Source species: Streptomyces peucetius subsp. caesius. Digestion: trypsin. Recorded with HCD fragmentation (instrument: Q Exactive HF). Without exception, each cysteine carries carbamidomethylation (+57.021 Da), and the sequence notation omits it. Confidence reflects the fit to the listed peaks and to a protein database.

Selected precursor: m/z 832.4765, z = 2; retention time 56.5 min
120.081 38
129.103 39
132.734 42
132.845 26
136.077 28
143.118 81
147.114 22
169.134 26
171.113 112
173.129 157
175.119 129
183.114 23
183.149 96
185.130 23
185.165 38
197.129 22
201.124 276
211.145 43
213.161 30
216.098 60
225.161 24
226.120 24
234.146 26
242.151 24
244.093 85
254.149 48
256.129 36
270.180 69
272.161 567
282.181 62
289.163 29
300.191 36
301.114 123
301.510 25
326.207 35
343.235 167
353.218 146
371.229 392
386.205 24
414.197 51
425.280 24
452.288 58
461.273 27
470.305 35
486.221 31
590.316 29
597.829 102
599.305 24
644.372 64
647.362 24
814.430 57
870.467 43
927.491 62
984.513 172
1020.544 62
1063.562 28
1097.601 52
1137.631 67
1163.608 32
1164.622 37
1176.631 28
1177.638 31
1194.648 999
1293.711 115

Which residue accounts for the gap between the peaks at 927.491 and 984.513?
That is a gap of 57.022, so it matches glycine (G) (residue mass 57.021).

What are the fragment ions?
175.119 = y1 | 644.372 = y6 | 870.467 = y8 | 927.491 = y9 | 984.513 = y10 | 1097.601 = y11 | 1194.648 = y12 | 597.829 = y12(2+) | 1293.711 = y13 | 647.362 = y13(2+) | 201.124 = b2 | 272.161 = b3 | 371.229 = b4 | 386.205 = y3-NH3 | 1176.631 = y12-H2O | 183.114 = b2-H2O | 254.149 = b3-H2O | 353.218 = b4-H2O | 452.288 = b5-H2O | 173.129 = a2 | 343.235 = a4 | 143.118 = int(VA-CO) | 169.134 = int(VP-CO) | 171.113 = int(VA) | 183.149 = int(PL-CO) | 185.130 = int(AL) | 197.129 = int(VP) | 211.145 = int(PL) | 242.151 = int(GAL) | 270.180 = int(VAV) | 1177.638 = y12-H2O 13C

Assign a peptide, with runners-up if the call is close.
TVAVVPLGGPEGALLDR
Chance of being right: 0.99